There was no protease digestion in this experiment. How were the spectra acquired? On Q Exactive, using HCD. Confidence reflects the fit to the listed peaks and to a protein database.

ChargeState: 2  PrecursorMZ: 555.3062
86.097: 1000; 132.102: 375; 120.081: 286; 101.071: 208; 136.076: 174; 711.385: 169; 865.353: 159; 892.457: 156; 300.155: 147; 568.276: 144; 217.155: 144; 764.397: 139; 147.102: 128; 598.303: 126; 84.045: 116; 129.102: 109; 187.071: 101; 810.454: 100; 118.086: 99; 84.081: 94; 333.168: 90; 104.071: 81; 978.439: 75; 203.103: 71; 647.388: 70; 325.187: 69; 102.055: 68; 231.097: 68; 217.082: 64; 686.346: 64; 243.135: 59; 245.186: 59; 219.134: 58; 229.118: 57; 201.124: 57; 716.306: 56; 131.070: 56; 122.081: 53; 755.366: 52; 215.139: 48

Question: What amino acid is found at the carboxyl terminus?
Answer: M, that is, methionine.

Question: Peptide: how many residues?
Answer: The peptide has 9 residues.

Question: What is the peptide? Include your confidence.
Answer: GEIVLYLRM[Oxidation]
Est. probability: 99%
Not ruled out: n/a

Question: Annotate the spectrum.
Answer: 84.045 [imm(E-H2O)]; 86.097 [imm(L/I)]; 102.055 [imm(E)]; 136.076 [imm(Y)]; 187.071 [b2]; 300.155 [b3]; 598.303 [y4]; 647.388 [y5-CH4SO]; 711.385 [y5]; 810.454 [y6]

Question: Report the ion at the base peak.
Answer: The signal at m/z 86.097 is annotated imm(L/I): the immonium ion of leucine or isoleucine.